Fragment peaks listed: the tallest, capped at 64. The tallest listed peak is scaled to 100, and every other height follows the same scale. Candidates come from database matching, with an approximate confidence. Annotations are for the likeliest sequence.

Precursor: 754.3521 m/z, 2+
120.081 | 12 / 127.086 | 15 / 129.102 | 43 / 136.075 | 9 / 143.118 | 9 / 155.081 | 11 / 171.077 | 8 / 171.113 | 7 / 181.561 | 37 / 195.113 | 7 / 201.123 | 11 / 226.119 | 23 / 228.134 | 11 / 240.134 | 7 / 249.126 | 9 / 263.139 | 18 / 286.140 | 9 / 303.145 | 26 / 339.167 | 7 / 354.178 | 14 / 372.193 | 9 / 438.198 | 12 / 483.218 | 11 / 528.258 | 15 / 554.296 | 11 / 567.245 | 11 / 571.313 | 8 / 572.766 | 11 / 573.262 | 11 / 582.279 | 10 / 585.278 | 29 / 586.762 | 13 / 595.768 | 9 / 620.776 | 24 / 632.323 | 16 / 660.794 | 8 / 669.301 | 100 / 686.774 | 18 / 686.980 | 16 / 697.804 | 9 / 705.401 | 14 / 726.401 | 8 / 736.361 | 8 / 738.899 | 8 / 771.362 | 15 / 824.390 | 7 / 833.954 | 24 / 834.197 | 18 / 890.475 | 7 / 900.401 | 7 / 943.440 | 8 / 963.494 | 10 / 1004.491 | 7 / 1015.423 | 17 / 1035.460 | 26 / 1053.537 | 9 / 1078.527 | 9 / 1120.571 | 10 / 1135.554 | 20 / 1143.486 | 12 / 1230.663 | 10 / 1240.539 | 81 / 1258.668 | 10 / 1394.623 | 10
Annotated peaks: 303.145 is y(2) +HF | 528.258 is y(4) +PQ | 585.278 is y(5) +G | 771.362 is y(6) +W | 900.401 is y(7) +E | 1015.423 is y(8) +D | 1143.486 is y(9) +Q | 1240.539 is y(10) +P | 620.776 is y(10)(2+) | 669.301 is y(11)(2+) +P | 1394.623 is y(12) +G | 697.804 is y(12)(2+) | 171.113 is b(2) +LG | 660.794 is y(11)-NH3(2+) | 143.118 is a(2) | 438.198 is PPQD internal | 567.245 is PPQDE internal | 120.081 is F immonium
Matches:
1) LGPPQDEWGPQHF (confident, 99%)
Modifications: none
Theoretical neutral mass: 1506.6892 Da
Backbone bonds with an ion: 10 of 12
Species: Homo sapiens
Residues whose order the peaks leave open: P10-Q11, H12-F13

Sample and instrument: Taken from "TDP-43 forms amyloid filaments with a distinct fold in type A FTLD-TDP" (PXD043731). Source species: Homo sapiens. The study determines cryo-EM structures of assembled TDP-43 filaments from prefrontal cortex of individuals with type A FTLD-TDP. Mass spectrometry of the sarkosyl-insoluble, pronase-treated filament fraction was used to identify post-translational modifications of assembled TDP-43. The two runs are STAGE-tip fractions of chymotryptic digests; there is no control group. The sample was digested using chymotrypsin. Measured on Orbitrap Eclipse (HCD).